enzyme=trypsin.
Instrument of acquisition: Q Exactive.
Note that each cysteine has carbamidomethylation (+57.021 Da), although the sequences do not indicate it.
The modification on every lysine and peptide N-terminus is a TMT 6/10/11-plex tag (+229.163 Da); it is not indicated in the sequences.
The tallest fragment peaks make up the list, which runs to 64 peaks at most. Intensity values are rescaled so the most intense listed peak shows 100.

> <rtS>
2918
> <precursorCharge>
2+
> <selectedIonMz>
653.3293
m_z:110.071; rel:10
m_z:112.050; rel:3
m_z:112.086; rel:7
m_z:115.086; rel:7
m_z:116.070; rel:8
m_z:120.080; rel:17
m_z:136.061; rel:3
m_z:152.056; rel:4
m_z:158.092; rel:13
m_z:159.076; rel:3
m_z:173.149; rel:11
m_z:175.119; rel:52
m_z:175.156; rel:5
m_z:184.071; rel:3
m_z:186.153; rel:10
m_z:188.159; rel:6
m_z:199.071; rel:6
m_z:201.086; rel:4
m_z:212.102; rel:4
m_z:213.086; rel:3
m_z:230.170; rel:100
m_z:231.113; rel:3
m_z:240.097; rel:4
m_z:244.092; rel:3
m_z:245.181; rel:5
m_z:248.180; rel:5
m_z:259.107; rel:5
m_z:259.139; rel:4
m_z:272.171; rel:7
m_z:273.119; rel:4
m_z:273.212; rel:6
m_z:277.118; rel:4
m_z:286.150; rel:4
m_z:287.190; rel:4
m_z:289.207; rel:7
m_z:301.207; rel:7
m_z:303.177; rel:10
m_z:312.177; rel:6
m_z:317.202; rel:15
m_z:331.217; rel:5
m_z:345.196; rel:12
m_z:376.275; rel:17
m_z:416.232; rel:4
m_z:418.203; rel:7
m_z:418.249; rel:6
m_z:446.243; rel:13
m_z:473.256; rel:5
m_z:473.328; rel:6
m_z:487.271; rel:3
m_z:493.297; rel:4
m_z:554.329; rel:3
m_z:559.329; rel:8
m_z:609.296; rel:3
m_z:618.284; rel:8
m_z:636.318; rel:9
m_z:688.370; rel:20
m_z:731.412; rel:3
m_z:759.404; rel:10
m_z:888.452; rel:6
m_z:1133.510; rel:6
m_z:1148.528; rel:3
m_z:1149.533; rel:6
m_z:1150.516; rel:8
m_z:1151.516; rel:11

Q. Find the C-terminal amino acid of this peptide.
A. Arginine, symbol R.

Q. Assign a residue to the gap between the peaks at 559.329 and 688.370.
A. Difference 129.041, in line with glutamine (Q) with deamidation (residue mass 129.043).

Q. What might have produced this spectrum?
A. SEIQ[+0.9840]AEQDR
ID confidence: 99%

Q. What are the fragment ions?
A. 112.086 (R-NH3 immonium); 158.092 (y1-NH3); 175.119 (y1); 230.170 (tag ion); 273.119 (y2-NH3); 289.207 (a1); 317.202 (b1); 418.203 (y3); 418.249 (a2); 446.243 (b2); 559.329 (b3); 618.284 (y5); 688.370 (b4); 731.412 (a5); 759.404 (b5); 888.452 (b6)

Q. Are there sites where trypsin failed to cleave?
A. Zero.

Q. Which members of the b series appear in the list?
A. b1, b2, b3, b4, b5 and b6.

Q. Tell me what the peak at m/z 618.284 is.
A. m/z 618.284 is y5: the last 5 residues (AEQDR), charge 1+.